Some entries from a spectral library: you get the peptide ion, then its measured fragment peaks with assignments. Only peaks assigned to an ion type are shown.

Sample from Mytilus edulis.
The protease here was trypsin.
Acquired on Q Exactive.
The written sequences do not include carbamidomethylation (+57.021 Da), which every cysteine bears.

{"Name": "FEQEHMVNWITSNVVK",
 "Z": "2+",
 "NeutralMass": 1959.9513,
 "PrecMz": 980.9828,
 "mz": [147.1125, 159.0911, 202.0818, 214.1177, 246.1805, 249.0983, 249.1227, 258.1078, 267.1077, 269.1058, 277.1178, 303.1295, 345.2477, 395.1648, 398.1513, 402.1975, 405.1772, 459.2924, 534.2149, 546.3267, 592.7474, 601.2563, 643.2827, 647.3702, 657.7970, 671.2750, 699.3245, 708.3228, 714.3699, 760.4566, 774.3246, 802.3167, 873.3913, 901.3824, 946.5349, 972.4647, 1015.4269, 1060.5780, 1159.6479, 1173.5183, 1201.5070, 1290.6837, 1297.5583, 1314.5883, 1427.7413, 1484.6597, 1556.7881, 1616.7102, 1715.7622],
 "relInt": [39.7, 38.9, 8.3, 14.5, 60.6, 11.3, 30.3, 23.7, 20.7, 17.3, 28.4, 18.5, 9.5, 9.5, 7.4, 20.5, 27.6, 19.5, 19.7, 41.7, 8.4, 44.3, 82.0, 78.8, 8.1, 92.9, 7.4, 30.8, 18.2, 31.7, 21.6, 99.5, 20.3, 100.0, 41.2, 15.9, 99.4, 76.4, 80.9, 34.5, 97.8, 72.5, 8.6, 72.1, 40.4, 15.1, 16.1, 22.2, 21.3],
 "ann": ["y_1", "immonium W", "SN internal", "VN internal", "y_2", "EH-18 internal", "a_2", "EQ internal", "EH internal", "HM internal", "b_2", "TSN internal", "y_3", "QEH internal", "EHM internal", "TSNV internal", "b_3", "y_4", "b_4", "y_5", "b_9-17^2+", "b_9^2+", "a_5", "y_6", "b_10^2+", "b_5", "b_11-18^2+", "b_11^2+", "y_12^2+", "y_7", "a_6", "b_6", "a_7", "b_7", "y_8", "precursor-17^2+", "b_8", "y_9", "y_10", "a_9", "b_9", "y_11", "b_10-17", "b_10", "y_12", "b_12-18", "y_13", "b_13", "b_14"]}
Reliability: very strong, 99%

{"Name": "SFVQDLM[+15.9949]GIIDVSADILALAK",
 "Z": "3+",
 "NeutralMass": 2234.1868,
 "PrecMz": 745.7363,
 "mz": [159.0771, 171.1130, 187.1080, 201.1232, 207.1127, 229.1189, 235.1069, 318.1448, 331.2318, 334.1743, 342.2018, 387.1853, 402.2697, 413.2409, 433.1753, 515.3533, 577.2609, 628.4383, 690.3452, 743.4610, 814.5041, 894.3954, 901.5311, 1000.6042, 1007.4884, 1115.6377, 1228.7294],
 "relInt": [7.0, 9.0, 12.7, 15.7, 80.1, 30.0, 63.5, 9.9, 10.9, 12.1, 10.0, 12.6, 12.7, 14.6, 9.9, 38.8, 19.9, 15.7, 16.4, 38.3, 43.9, 35.1, 100.0, 36.4, 13.2, 69.2, 32.9],
 "ann": ["SA internal", "GI internal", "VS internal", "y_2-17", "a_2", "DL internal", "b_2", "LM[+15.9949]G internal", "y_3", "b_3", "IID internal", "SADI internal", "y_4", "ADIL internal", "DLM[+15.9949]G internal", "y_5", "b_5", "y_6", "b_6", "y_7", "y_8", "b_8", "y_9", "y_10", "b_9", "y_11", "y_12"]}
Reliability: very strong, 99%

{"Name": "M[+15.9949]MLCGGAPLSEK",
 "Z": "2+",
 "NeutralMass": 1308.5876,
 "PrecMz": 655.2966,
 "mz": [102.0545, 129.1016, 130.0854, 133.0423, 147.1119, 186.0862, 215.0838, 226.1169, 258.1429, 276.1531, 279.0815, 298.1736, 328.1677, 346.1167, 363.1863, 392.1656, 427.2141, 555.3104, 573.3210, 701.3768, 758.4024, 918.4301, 1031.5126, 1162.5479],
 "relInt": [14.6, 61.4, 27.6, 14.8, 39.9, 11.4, 16.6, 10.9, 14.4, 5.6, 55.1, 6.9, 25.4, 6.1, 37.9, 55.9, 5.4, 10.8, 100.0, 17.8, 60.4, 73.4, 37.6, 5.4],
 "ann": ["immonium E", "y_1-18", "y_1-17", "immonium C(cam)", "y_1", "GGA internal", "b_2-64", "GAP internal", "y_2-18", "y_2", "b_2", "PLS internal", "b_3-64", "CGGA internal", "y_3", "b_3", "PLSE internal", "y_5-18", "y_5", "y_7", "y_8", "y_9", "y_10", "y_11"]}
Reliability: strong, 85%
Alternatives: MM[+15.9949]LCGGAPLSEK, very weak, 5%